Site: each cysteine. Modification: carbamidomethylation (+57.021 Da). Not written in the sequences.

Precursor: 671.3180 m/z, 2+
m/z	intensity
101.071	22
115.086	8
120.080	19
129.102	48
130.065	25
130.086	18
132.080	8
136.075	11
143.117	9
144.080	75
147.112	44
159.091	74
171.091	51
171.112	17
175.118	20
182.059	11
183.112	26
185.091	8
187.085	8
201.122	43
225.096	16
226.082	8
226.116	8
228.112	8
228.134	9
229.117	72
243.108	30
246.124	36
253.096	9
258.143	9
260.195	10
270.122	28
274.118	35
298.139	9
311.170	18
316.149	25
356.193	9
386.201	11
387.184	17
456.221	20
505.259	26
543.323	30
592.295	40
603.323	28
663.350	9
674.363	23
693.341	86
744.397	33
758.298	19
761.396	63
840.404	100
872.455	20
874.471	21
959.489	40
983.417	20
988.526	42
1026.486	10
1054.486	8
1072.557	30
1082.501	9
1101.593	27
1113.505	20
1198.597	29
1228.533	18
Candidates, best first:
1) LDSWFTSTQEK, 0.99
Modified residues: none; Error: -2.5 ppm; Share of listed intensity explained: 42%; Bond coverage: 8 of 10; Protein match: Protein jagunal homolog 1 (JAGN1, Q8N5M9); Residues: 170-180; Residues whose order the peaks leave open: T8-E10
Interpreted peaks:
m/z 147.112: y1+
m/z 505.259: y4+
m/z 592.295: y5+
m/z 693.341: y6+
m/z 840.404: y7+
m/z 1026.486: y8+
m/z 1113.505: y9+
m/z 1228.533: y10+
m/z 229.117: b2+
m/z 316.149: b3+
m/z 129.102: y1-H2O+
m/z 130.086: y1-NH3+
m/z 258.143: y2-H2O+
m/z 386.201: y3-H2O+
m/z 387.184: y3-NH3+
m/z 298.139: b3-H2O+
m/z 201.122: a2+
m/z 101.071: Q immonium
m/z 120.080: F immonium
m/z 159.091: W immonium

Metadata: Sample from Homo sapiens. Recorded for this sample: run type: fraction series; strain: HCCLM3; material: cells; health: hepatocellular carcinoma; method: Q Exactive, data-dependent LC-MS/MS. These are HCD spectra.